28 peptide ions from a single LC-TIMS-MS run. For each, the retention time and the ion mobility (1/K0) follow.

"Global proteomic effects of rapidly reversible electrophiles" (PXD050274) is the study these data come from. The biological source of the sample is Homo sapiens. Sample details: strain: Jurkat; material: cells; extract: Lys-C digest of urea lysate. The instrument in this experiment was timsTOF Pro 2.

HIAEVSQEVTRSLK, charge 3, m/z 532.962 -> 1/K0 0.848, RT 24.0 min
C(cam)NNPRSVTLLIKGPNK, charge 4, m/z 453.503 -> 1/K0 0.759, RT 25.3 min
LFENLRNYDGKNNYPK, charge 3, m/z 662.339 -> 1/K0 0.910, RT 27.0 min
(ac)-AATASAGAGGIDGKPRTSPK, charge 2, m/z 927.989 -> 1/K0 1.123, RT 19.4 min
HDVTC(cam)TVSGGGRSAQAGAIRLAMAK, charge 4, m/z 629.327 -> 1/K0 0.907, RT 25.4 min
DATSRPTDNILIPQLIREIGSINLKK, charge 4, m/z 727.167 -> 1/K0 0.924, RT 46.6 min
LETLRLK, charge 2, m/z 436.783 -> 1/K0 0.802, RT 23.5 min
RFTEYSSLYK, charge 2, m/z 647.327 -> 1/K0 0.925, RT 25.4 min
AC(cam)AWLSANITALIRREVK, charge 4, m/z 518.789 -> 1/K0 0.772, RT 41.8 min
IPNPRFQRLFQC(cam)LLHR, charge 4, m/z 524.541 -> 1/K0 0.750, RT 37.0 min
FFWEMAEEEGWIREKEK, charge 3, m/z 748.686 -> 1/K0 0.946, RT 39.1 min
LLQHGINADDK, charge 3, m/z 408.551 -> 1/K0 0.731, RT 18.5 min
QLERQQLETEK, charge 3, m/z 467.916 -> 1/K0 0.774, RT 17.1 min
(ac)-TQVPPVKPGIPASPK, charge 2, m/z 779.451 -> 1/K0 1.103, RT 23.6 min
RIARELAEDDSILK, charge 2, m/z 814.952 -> 1/K0 1.058, RT 25.1 min
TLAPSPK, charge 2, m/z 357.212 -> 1/K0 0.713, RT 34.4 min
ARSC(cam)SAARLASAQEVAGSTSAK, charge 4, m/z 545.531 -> 1/K0 0.827, RT 19.8 min
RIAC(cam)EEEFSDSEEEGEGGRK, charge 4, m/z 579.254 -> 1/K0 0.848, RT 20.1 min
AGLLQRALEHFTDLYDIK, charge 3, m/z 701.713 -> 1/K0 0.911, RT 45.7 min
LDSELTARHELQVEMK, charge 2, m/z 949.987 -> 1/K0 1.173, RT 27.3 min
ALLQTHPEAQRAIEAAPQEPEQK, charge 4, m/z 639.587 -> 1/K0 0.919, RT 24.9 min
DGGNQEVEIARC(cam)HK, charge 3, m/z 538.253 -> 1/K0 0.789, RT 17.1 min
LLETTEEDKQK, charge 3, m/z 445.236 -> 1/K0 0.731, RT 16.4 min
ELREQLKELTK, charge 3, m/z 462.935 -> 1/K0 0.741, RT 24.2 min
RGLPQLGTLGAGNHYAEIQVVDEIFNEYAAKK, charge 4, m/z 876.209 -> 1/K0 1.086, RT 44.9 min
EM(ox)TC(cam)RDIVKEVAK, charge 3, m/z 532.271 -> 1/K0 0.798, RT 21.2 min
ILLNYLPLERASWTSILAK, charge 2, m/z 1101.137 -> 1/K0 1.265, RT 47.6 min
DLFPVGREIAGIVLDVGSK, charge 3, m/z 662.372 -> 1/K0 0.913, RT 52.0 min